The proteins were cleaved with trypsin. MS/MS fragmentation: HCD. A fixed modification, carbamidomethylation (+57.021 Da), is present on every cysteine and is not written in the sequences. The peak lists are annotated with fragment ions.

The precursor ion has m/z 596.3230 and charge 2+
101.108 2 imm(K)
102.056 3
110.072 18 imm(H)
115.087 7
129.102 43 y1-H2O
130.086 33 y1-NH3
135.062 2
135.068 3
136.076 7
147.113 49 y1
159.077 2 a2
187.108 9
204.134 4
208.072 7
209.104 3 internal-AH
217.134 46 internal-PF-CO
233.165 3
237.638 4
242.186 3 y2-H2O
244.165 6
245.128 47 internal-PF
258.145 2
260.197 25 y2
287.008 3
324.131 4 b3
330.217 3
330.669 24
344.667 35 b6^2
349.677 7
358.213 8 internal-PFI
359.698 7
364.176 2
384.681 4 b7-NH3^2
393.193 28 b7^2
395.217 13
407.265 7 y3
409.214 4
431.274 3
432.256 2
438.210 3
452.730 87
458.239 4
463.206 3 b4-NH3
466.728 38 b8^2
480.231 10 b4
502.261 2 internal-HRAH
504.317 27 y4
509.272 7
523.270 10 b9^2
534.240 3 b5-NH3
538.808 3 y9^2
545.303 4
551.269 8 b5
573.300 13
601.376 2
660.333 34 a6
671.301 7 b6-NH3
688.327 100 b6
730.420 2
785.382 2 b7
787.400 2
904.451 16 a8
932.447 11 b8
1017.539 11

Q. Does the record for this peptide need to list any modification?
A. No modifications to list.

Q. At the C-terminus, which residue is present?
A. Residue: lysine (K).

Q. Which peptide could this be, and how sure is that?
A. DAHRAHPFIK
Estimated confidence: 0.99

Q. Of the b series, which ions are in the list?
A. b3, b4, b5, b6, b7, b8 and b9.

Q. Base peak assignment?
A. m/z 688.327 is identified as b6, representing the first 6 residues (DAHRAH), charge 1+.